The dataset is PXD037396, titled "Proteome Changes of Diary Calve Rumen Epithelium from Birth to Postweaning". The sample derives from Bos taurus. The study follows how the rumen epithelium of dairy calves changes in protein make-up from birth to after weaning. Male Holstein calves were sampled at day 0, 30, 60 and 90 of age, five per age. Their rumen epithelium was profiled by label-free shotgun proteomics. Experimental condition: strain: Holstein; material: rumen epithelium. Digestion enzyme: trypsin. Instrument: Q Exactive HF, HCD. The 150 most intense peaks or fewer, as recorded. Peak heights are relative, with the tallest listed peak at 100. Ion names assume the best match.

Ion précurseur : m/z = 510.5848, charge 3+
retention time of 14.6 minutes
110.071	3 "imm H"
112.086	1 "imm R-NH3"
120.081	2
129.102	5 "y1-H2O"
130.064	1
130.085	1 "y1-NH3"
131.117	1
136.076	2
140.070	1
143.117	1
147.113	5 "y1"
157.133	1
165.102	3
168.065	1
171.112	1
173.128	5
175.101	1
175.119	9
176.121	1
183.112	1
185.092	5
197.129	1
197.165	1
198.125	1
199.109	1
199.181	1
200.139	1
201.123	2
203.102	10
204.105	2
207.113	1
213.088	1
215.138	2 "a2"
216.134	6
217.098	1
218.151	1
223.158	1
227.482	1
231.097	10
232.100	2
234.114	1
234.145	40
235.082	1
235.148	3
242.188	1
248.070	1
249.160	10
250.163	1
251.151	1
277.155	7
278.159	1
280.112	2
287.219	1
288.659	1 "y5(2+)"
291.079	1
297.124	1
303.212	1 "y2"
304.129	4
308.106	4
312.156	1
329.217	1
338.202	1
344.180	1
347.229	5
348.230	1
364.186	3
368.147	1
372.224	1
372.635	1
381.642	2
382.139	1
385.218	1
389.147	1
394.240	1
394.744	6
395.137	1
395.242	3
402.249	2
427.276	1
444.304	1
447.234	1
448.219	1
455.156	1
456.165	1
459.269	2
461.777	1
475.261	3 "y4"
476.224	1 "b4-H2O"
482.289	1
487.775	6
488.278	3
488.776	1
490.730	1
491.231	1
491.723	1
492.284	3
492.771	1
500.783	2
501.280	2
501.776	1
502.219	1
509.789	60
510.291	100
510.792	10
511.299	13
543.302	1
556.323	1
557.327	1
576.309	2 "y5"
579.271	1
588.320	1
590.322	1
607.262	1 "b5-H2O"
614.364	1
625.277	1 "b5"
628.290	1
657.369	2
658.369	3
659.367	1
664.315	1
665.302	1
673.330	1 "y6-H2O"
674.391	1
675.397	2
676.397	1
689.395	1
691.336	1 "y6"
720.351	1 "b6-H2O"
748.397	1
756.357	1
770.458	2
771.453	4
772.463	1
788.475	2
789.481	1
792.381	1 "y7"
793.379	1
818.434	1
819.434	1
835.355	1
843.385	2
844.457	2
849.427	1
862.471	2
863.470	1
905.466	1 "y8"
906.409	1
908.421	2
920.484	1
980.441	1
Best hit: ELNHMLTDTGN[Deamidated]RK
Chance of being right: 75%
Lower-ranked matches: ELNHMLTDTGNR[Deamidated]K, probability 15%
Observed mass: 1528.733 Da